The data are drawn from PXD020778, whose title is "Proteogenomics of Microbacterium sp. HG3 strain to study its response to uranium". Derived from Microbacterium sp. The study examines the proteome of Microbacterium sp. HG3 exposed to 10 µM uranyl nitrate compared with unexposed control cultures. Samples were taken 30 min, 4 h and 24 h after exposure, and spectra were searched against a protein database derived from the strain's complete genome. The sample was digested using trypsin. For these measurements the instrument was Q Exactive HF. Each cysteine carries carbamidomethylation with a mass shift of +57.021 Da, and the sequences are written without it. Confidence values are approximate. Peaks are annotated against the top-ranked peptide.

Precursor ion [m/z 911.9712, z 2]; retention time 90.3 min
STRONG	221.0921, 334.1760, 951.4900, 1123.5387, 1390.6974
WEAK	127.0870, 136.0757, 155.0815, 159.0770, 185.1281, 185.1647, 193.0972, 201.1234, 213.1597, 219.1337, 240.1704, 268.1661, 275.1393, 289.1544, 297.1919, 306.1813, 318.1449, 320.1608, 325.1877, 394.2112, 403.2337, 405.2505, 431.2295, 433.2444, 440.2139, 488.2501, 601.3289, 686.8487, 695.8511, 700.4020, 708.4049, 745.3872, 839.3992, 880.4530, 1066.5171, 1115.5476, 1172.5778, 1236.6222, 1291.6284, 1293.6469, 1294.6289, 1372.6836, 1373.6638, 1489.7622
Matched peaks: 1390.6974 y14, 334.1760 b3, 221.0921 b2, 951.4900 y9, 1123.5387 y11, 193.0972 a2, 1293.6469 y13, 155.0815 internal-PG, 708.4049 y6, 695.8511 y14++, 1489.7622 y15, 136.0757 imm(Y), 880.4530 y8, 440.2139 internal-PGLGD, 1372.6836 y14-H2O, 1236.6222 y12, 185.1647 internal-IV-CO, 433.2444 b4, 1066.5171 y10, 268.1661 internal-PGL, 405.2505 a4, 306.1813 a3, 219.1337 y2, 1115.5476 b12, 1373.6638 y14-NH3, 159.0770 internal-GT, 127.0870 internal-PG-CO, 686.8487 y14-H2O++, 325.1877 internal-PGLG, 213.1597 internal-IV, 745.3872 y15++, 201.1234 y2-H2O, 700.4020 b7
Peptide call: GYIVPGLGDAGDRLYGTV [0.99]
Formula: C82H127N21O26 | Error: +1.0 ppm | Share of listed intensity explained: 92% | Bonds covered: 11 of 17 | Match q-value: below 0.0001 | Protein: Uracil phosphoribosyltransferase (upp, A0ACD4B8R1) | Residues: 193-210 | Observed mass: 1821.928 Da | Order not fixed by the main ion series: G1-Y2, G11-D12, R13-G16, T17-V18